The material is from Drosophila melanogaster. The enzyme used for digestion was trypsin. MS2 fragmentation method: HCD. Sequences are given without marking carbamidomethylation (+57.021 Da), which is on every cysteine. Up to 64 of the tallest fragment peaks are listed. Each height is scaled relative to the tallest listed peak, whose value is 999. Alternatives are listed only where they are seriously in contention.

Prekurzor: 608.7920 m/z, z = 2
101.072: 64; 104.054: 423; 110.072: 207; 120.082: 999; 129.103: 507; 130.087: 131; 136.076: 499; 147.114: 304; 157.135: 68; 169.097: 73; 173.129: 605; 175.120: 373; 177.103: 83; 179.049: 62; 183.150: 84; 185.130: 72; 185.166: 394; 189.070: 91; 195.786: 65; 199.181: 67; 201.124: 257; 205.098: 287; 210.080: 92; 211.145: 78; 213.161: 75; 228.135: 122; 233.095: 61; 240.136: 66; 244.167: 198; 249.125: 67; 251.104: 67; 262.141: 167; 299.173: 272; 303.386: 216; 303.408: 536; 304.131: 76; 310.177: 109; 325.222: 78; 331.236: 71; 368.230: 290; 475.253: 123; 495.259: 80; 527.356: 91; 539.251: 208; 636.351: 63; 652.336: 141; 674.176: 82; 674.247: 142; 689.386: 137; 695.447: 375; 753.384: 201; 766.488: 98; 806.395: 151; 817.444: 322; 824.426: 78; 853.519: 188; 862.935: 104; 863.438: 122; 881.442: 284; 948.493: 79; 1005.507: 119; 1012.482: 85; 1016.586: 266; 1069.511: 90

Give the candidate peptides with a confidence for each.
1) FGMGATLSGTM[+15.9949]K [0.99]

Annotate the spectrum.
ion	m/z
imm. M	104.05
imm. F	120.08
y1-H2O	129.10
y1-NH3	130.09
y1	147.11
a2	177.10
b2	205.10
y5-CH4SO	475.25
y5	539.25
y6	652.34
y7-CH4SO	689.39
y7	753.38
y9-CH4SO	817.44
y8	824.43
y9-H2O	863.44
y9	881.44
y11-CH4SO	1005.51
y10	1012.48
y11	1069.51
Probable second peptide in the scan: TVYSAPAPVLAK [z=2] - b2 201.12, y3 331.24, y5 527.36, y7 695.45, y8 766.49, y9 853.52, y10 1016.59